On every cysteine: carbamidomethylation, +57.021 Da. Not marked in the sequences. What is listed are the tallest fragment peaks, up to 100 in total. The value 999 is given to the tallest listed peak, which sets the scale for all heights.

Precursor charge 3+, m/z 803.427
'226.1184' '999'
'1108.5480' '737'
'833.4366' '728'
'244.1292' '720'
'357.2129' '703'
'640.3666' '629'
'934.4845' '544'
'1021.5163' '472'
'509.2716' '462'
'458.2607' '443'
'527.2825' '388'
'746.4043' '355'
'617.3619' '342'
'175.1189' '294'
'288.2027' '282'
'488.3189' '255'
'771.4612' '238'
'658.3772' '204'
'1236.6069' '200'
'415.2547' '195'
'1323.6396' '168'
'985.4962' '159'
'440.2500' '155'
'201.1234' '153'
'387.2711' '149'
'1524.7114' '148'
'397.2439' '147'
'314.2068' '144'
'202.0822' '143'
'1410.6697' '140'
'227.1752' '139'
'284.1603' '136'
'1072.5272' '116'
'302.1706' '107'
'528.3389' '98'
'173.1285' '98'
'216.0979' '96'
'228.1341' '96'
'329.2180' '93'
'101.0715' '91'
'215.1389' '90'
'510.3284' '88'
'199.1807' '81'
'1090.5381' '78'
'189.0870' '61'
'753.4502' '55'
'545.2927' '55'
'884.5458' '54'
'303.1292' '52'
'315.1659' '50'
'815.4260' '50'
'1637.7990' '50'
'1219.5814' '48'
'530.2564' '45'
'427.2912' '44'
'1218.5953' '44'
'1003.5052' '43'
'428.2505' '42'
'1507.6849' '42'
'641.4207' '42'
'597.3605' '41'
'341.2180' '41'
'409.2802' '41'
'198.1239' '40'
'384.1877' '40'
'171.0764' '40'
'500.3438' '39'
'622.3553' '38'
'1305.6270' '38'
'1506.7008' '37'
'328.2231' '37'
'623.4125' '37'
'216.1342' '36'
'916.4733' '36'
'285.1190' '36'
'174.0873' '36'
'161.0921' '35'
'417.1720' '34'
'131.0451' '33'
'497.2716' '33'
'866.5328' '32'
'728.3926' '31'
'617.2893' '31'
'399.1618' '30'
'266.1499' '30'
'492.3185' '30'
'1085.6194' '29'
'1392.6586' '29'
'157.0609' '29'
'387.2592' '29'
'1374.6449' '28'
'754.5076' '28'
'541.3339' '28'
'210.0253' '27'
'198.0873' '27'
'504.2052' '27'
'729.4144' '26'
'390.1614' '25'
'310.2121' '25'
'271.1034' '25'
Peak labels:
175.1189: y1 +R
288.2027: y2 +L
387.2711: y3 +V
488.3189: y4 +T
617.3619: y5 +E
746.4043: y6 +E
833.4366: y7 +S
934.4845: y8 +T
1021.5163: y9 +S
1108.5480: y10 +S
1236.6069: y11 +Q
1323.6396: y12 +S
1410.6697: y13 +S
1524.7114: y14 +N
1637.7990: y15 +L
131.0451: b1 +(carb)-S
244.1292: b2 +I
357.2129: b3 +L
458.2607: b4 +T
545.2927: b5 +S
658.3772: b6 +L
771.4612: b7 +L
884.5458: b8 +L
1085.6194: b10 +NS
728.3926: y6-H2O
815.4260: y7-H2O
916.4733: y8-H2O
1003.5052: y9-H2O
1090.5381: y10-H2O
1218.5953: y11-H2O
1219.5814: y11-NH3
1305.6270: y12-H2O
1392.6586: y13-H2O
1506.7008: y14-H2O
1507.6849: y14-NH3
226.1184: b2-H2O
440.2500: b4-H2O
527.2825: b5-H2O
640.3666: b6-H2O
753.4502: b7-H2O
866.5328: b8-H2O
216.1342: a2
329.2180: a3
161.0921: internal-TS-CO
171.0764: internal-TS-H2O
173.1285: internal-SL-CO
174.0873: internal-NS-CO
189.0870: internal-TS
198.0873: internal-SQ-H2O
199.1807: internal-IL-CO
201.1234: internal-SL
202.0822: internal-NS
215.1389: internal-LT
216.0979: internal-SQ
227.1752: internal-IL
228.1341: internal-LN
284.1603: internal-LTS-H2O
285.1190: internal-SSQ-H2O
302.1706: internal-LTS
303.1292: internal-SSQ
310.2121: internal-ILT-H2O
314.2068: internal-SLL
315.1659: internal-LNS
328.2231: internal-ILT
341.2180: internal-LLN
390.1614: internal-SSQS
415.2547: internal-ILTS
417.1720: internal-NSSQ
427.2912: internal-SLLL
428.2505: internal-LLNS
101.0715: imm. Q
Best hit: (carb)-SILTSLLLNSSQSSTSEETVLR
Conf.: 99%
Could also be: nothing close
PTMs: carbamylation on the N-terminus
Formula: C100H174N28O40
Monoisotopic mass: 2407.2442 Da
Intensity explained: 87%
Bonds covered: 21 of 21
From protein: Transcription intermediary factor 1-alpha (TRIM24, O15164)
Position in protein: 758-779
Protein's organism: Homo sapiens
Measured neutral mass: 2407.259 Da
Order not shown by the fragments: none

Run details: Organism: Homo sapiens. Experimental condition: strain: U2OS; material: cells; method: Q Exactive HF; fraction: F5. Digest: trypsin. Precursors were fragmented using HCD.